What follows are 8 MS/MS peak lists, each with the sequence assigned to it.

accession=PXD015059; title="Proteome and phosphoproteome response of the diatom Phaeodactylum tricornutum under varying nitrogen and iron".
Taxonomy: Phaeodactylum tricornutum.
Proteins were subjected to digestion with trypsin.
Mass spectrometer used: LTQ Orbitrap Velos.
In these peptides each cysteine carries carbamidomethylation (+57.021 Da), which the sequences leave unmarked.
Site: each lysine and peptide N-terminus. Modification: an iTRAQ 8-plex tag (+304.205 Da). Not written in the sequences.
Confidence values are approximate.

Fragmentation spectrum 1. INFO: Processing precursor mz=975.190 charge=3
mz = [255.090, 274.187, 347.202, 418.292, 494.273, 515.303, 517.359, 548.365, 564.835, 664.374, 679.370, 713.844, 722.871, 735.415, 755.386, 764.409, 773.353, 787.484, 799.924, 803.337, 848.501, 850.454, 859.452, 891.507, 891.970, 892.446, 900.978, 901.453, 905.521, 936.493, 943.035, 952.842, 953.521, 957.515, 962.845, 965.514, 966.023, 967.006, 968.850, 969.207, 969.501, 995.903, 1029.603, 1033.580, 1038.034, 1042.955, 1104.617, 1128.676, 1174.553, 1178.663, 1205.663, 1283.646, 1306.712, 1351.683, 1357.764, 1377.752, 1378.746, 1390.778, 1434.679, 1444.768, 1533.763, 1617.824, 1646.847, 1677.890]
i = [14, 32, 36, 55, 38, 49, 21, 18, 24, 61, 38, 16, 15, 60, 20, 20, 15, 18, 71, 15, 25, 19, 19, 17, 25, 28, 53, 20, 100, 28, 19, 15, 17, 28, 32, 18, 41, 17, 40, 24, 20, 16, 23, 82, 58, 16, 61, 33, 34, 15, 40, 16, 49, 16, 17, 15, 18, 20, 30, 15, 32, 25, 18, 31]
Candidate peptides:
#1 IAANLNQVNDSTATTAQGIAGLFATR with an M+1 precursor [high, 99%]
Mods: only the fixed ones; From protein: Uncharacterized protein (PTTT1_LOCUS53906, A0A8J9SJ54); Stretches of unproven order: A2-Q7, N9-S11, G21-L22, A24-R26
Fragment matches: 905.521: y9 | 1033.580: y10 | 664.374: y6 | 1104.617: y11 | 735.415: y7 | 418.292: b1 | 1306.712: y13 | 1205.663: y12 | 968.850: precursor-H2O+++ | 494.273: y4 | 347.202: y3 | 1128.676: b8 | 848.501: y8 | 1029.603: b7 | 1378.746: y14 isotope | 1377.752: y14 | 1444.768: b11

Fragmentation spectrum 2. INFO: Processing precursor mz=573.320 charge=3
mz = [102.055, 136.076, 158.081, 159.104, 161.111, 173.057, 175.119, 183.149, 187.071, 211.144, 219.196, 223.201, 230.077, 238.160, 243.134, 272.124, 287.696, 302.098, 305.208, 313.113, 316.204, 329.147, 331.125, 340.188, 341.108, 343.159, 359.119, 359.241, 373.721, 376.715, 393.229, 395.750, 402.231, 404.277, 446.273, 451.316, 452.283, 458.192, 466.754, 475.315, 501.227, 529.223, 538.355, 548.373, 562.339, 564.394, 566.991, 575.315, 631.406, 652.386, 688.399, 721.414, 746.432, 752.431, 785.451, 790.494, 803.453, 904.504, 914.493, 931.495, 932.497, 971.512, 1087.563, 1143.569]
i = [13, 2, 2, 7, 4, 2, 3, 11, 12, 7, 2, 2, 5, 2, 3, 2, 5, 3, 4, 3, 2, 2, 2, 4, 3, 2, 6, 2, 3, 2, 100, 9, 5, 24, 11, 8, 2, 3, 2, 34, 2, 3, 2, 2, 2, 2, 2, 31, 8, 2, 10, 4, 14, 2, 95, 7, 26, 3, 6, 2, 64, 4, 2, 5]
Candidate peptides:
#1 VAVGDGEPIESALR with an M+1 precursor [high, 99%]
Mods: only the fixed ones; From protein: 30S ribosomal protein S21 (PTTT1_LOCUS4086, A0A8J9S2B3); Stretches of unproven order: A12-L13
Fragment matches: 393.229: y7++ | 785.451: y7 | 932.497: b7 | 475.315: b2 | 575.315: y5 | 803.453: b6 | 404.277: b1 | 746.432: b5 | 102.055: immonium E | 187.071: int GE | 446.273: y4 | 183.149: int PI-CO | 688.399: y6 | 631.406: b4 | 211.144: int PI | 359.119: int GDGE | 914.493: y8 | 1143.569: y11 | 230.077: int GDG | 971.512: y9 | 340.188: int EPI | 243.134: int IE | 175.119: y1 | 302.098: int DGE | 904.504: a7 | 329.147: int VGDG | 173.057: int GD | 359.241: y3 | 272.124: int VGD | 566.991: precursor-H2O+++ | 343.159: int AVGD

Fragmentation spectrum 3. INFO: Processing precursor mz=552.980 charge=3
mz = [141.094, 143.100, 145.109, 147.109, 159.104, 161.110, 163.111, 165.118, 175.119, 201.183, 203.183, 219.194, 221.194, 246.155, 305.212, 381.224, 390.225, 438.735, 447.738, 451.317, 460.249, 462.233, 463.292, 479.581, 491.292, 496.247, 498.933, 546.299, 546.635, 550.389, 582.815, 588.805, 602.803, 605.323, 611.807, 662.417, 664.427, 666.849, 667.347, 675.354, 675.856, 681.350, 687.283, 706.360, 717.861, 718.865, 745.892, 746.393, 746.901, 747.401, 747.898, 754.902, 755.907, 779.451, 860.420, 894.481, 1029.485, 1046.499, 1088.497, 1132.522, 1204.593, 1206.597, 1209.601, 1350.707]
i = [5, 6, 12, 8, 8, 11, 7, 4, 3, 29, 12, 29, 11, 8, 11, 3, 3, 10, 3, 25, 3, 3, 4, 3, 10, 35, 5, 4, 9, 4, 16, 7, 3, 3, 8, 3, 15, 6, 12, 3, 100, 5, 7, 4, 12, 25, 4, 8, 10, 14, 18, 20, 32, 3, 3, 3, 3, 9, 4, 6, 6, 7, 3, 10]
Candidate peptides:
#1 WGGRDDNVK with an M+2 precursor [high, 99%]
Mods: only the fixed ones; From protein: Fructose-bisphosphate aldolase (PTTT1_LOCUS32961, A0A8J9TRB0); Stretches of unproven order: none
Fragment matches: 496.247: b6++ | 451.317: y1 | 582.815: y8++ | 664.427: y3 | 305.212: intact tag | 491.292: b1 | 438.735: b5++ | 546.635: precursor-NH3+++ | 1204.593: b8 | 550.389: y2 | 1088.497: b7-NH3 | 463.292: a1 | 546.299: precursor-H2O+++ | 447.738: y5++ | 602.803: b8++ | 779.451: y4 | 390.225: y4++ | 381.224: b4++ | 605.323: b3 | 894.481: y5

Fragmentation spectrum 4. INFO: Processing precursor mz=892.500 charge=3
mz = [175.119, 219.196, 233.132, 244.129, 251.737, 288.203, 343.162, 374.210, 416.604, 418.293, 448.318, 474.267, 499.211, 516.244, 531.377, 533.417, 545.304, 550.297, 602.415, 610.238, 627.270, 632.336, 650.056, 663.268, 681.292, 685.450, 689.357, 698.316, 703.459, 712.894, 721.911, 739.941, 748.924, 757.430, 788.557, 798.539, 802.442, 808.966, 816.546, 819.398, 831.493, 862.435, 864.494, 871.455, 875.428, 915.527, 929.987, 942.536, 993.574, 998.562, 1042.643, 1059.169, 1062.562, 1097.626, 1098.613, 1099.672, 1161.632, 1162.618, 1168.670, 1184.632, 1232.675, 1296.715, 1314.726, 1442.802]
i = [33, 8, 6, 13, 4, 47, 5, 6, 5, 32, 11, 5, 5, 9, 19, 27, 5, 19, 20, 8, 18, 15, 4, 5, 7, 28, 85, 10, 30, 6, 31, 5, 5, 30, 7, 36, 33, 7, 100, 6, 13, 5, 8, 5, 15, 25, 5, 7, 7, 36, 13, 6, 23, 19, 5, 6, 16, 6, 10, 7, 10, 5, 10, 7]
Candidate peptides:
#1 LIATIPEGTNQAVM(+15.99)LIGSAADLR with an M+1 precursor [high, 99%]
Mods: oxidation on M14; From protein: Uncharacterized protein (PHATRDRAFT_47649, B7G4E5); Stretches of unproven order: P6-E7, T9-Q11, A20-D21
Fragment matches: 816.546: b5 | 689.357: y7 | 288.203: y2 | 798.539: b5-H2O | 998.562: y10-CH4SO | 802.442: y8 | 175.119: y1 | 418.293: b1 | 703.459: b4 | 685.450: b4-H2O | 915.527: y9 | 1062.562: y10 | 602.415: b3 | 531.377: b2 | 1097.626: y11-CH4SO | 627.270: int PEGTNQ | 1161.632: y11 | 632.336: y6 | 1042.643: b7 | 1232.675: y12 | 1168.670: y12-CH4SO | 1442.802: b11 | 788.557: a5 | 374.210: int M(+15.99)LI | 1099.672: b8 | 499.211: int PEGTN | 545.304: y5 | 474.267: y4

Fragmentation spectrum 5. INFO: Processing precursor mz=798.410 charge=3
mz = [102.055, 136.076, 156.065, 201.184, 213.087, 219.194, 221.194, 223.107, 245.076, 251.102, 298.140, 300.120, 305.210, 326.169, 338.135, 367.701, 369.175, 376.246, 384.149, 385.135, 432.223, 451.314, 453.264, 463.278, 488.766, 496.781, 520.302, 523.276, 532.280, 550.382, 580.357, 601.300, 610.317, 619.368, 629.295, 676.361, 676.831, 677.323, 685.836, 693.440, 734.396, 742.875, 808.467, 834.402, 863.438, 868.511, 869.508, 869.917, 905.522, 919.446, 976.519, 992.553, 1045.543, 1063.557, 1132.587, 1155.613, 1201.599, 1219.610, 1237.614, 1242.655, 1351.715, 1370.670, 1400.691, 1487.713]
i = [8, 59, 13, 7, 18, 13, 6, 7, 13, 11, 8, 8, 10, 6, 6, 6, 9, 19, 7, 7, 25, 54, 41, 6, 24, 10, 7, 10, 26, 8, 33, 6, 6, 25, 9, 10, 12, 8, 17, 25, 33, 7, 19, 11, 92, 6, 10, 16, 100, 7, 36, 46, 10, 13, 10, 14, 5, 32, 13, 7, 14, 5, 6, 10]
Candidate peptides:
#1 ASGVDELSSSYSPDLEK with an M+1 precursor [high, 99%]
Mods: only the fixed ones; From protein: NAD(P)-binding domain-containing protein (PTTT1_LOCUS31397, A0A8J9SAC1); Stretches of unproven order: none
Fragment matches: 905.522: y5 | 863.438: b6 | 136.076: immonium Y | 451.314: y1 | 992.553: y6 | 453.264: y5++ | 976.519: b7 | 734.396: b5 | 580.357: y2 | 1219.610: b10-H2O | 693.440: y3 | 619.368: b4 | 376.246: b1 | 808.467: y4 | 213.087: int PD | 1155.613: y7 | 245.076: int DE | 1063.557: b8 | 1237.614: b10 | 251.102: int SY | 1132.587: b9-H2O | 1045.543: b8-H2O | 1487.713: b12 | 496.781: y6++ | 305.210: intact tag | 300.120: int SPD | 102.055: immonium E | 520.302: b3 | 223.107: int SY-CO | 1242.655: y8 | 338.135: int SSY | 463.278: b2 | 1400.691: b11 | 326.169: int PDL

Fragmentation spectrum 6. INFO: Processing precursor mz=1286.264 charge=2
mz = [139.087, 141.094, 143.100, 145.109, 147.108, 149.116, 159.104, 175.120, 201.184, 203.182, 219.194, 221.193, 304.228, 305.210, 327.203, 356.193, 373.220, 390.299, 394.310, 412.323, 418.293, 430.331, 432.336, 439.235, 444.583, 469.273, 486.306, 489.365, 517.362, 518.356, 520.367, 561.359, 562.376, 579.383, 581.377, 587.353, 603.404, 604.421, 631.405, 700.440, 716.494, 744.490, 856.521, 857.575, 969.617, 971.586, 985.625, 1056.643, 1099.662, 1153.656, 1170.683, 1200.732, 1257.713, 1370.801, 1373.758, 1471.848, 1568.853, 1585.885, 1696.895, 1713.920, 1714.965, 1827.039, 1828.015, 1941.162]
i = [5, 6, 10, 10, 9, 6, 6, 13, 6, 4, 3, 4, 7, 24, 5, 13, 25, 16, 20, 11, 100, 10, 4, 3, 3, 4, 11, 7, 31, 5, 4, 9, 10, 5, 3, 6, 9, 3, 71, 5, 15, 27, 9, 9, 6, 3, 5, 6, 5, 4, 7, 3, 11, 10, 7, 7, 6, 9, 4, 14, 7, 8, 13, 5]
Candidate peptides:
#1 IVNILQNTLSNSIGVITLPTR with an M+1 precursor [high, 99%]
Mods: only the fixed ones; From protein: Small ribosomal subunit protein uS10c (rps10, A0T0K7); Stretches of unproven order: G14-V15, P19-T20
Fragment matches: 418.293: b1 | 631.405: b3 | 517.362: b2 | 744.490: b4 | 373.220: y3 | 305.210: intact tag | 390.299: a1 | 716.494: a4 | 1713.920: y16 | 175.120: y1 | 356.193: y3-NH3 | 486.306: y4 | 1257.713: y12 | 1370.801: y13 | 856.521: y8 | 857.575: b5 | 1585.885: y15 | 603.404: a3 | 1827.039: y17 | 1471.848: y14 | 1170.683: y11 | 489.365: a2 | 1056.643: y10 | 587.353: y5 | 969.617: y9 | 1568.853: y15-NH3 | 1099.662: b7 | 985.625: b6 | 700.440: y6 | 327.203: int VNI | 1153.656: y11-NH3 | 469.273: y4-NH3 | 1696.895: y16-NH3 | 1200.732: b8

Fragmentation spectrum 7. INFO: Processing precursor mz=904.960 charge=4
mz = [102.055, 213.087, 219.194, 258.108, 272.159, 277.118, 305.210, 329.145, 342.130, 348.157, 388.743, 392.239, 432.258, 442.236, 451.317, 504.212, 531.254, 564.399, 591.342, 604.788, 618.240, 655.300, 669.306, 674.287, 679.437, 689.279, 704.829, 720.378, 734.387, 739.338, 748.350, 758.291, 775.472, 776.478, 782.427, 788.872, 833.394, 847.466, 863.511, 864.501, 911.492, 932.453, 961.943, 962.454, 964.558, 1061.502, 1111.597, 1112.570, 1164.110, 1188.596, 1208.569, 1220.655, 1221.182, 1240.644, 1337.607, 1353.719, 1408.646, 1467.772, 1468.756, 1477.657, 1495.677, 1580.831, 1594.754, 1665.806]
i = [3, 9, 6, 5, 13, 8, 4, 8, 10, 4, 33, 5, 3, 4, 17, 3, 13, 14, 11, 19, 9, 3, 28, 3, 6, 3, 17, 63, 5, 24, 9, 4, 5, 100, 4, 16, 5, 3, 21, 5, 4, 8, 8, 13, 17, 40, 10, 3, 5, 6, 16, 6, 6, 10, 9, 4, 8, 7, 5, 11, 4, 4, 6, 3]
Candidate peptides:
#1 SAGAEPDEFEASVAQELLNLEM(+15.99)TSPDLK with an M+1 precursor [high, 98%]
Mods: oxidation on M22; From protein: 40S ribosomal protein S7 (PHATRDRAFT_31073, B7GDN5); Stretches of unproven order: A2-A4, P6-D7, Q15-E16
Fragment matches: 776.478: y4 | 720.378: b5 | 1061.502: b8 | 388.743: y4++ | 863.511: y5 | 451.317: y1 | 964.558: y6 | 1208.569: b9 | 564.399: y2 | 1477.657: b12-H2O | 591.342: b4 | 1240.644: y8 | 342.130: int EPD | 1111.597: y7 | 1337.607: b10 | 213.087: int PD | 618.240: int PDEFE | 1408.646: b11 | 277.118: int EF | 932.453: b7 | 329.145: int AQE | 1467.772: y10 | 679.437: y3 | 1594.754: b13 | 392.239: b1 | 734.387: y10++ | 258.108: int QE | 1353.719: y9 | 1580.831: y11 | 1495.677: b12 | 305.210: intact tag | 348.157: int FEA | 689.279: int PDEFEA | 847.466: y12++ | 1665.806: b14 | 102.055: immonium E | 432.258: y5++ | 504.212: int NLEM(+15.99)

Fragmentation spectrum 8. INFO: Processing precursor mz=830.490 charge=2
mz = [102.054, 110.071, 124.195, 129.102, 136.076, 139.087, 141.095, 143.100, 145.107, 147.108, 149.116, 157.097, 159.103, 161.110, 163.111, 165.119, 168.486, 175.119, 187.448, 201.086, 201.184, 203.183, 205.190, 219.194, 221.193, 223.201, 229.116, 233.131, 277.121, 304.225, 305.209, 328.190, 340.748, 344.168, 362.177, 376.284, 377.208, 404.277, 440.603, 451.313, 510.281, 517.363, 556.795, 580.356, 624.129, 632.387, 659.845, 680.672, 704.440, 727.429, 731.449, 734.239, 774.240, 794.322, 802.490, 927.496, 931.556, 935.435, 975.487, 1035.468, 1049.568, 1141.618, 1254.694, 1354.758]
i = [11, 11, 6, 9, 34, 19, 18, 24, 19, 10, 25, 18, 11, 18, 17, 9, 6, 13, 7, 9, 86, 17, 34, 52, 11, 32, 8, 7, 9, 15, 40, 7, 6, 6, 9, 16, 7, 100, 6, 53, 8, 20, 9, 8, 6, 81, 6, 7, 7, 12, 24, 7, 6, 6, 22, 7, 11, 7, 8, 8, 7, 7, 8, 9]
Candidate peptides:
#1 VLDVAQ(+0.98)FEK with an M+2 precursor [fairly high, 85%]
#2 VLDVAQFEK with an M+3 precursor [very low, 5%]
A deamidated peptide is hard to tell from a heavier isotope of the unmodified one.
Mods: deamidation on Q6; From protein: Large ribosomal subunit protein eL22 (PTTT1_LOCUS20354, A0A8J9S5Z7); Stretches of unproven order: none
Fragment matches, assuming the first: 404.277: b1 | 632.387: b3 | 451.313: y1 | 305.209: intact tag | 731.449: b4 | 802.490: b5 | 517.363: b2 | 376.284: a1 | 727.429: y3 | 102.054: immonium E | 931.556: b6 | 1254.694: y8 | 580.356: y2 | 1141.618: y7 | 927.496: y5